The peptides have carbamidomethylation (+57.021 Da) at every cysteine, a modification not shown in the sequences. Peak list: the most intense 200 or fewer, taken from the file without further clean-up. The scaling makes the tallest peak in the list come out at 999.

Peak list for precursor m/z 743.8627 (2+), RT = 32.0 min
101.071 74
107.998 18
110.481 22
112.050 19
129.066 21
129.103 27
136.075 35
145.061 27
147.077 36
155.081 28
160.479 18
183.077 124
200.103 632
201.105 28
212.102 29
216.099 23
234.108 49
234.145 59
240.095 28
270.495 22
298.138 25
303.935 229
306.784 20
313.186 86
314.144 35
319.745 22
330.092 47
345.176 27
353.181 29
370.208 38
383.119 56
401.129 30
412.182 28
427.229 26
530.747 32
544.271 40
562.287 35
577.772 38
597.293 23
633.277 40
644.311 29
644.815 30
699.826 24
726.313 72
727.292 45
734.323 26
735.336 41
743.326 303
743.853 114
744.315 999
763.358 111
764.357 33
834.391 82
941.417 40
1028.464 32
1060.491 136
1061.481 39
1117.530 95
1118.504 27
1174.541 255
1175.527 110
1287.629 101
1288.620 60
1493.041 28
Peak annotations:
147.077 y2
234.108 y3
763.358 y8
834.391 y9
1060.491 y11
530.747 y11^2
1117.530 y12
1174.541 y13
1287.629 y14
644.311 y14^2
200.103 b2
313.186 b3
370.208 b4
427.229 b5
129.066 y2-18
216.099 y3-18
699.826 y15-17^2
183.077 b2-17
353.181 b4-17
735.336 prec-17^2
145.061 internal SG
155.081 internal GP
212.102 internal GGP
298.138 internal PEA
345.176 internal KSE
101.071 immonium Q
201.105 b2 M+1
644.815 y14^2 M+1
764.357 y8 M+1
Peptide matches:
* AQIGGPEAGKSEQSGA | 99%
Mods: none
Monoisotopic mass: 1485.7059 Da
Precursor error: +3.3 ppm
Cleavages seen: 8 of 15
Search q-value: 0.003
Protein's organism: Mus musculus
Peptide ends: one end was not made by the enzyme
Residues the ladder does not order: A1-Q2, P6-E7, G9-Q13, G15-A16

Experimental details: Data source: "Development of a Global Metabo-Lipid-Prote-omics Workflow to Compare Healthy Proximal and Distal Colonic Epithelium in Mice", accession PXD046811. Species: Mus musculus. Recorded for this sample: genotype: wild type; health: healthy. Proteins were proteolysed with trypsin. Which instrument and fragmentation? Q Exactive HF-X and HCD.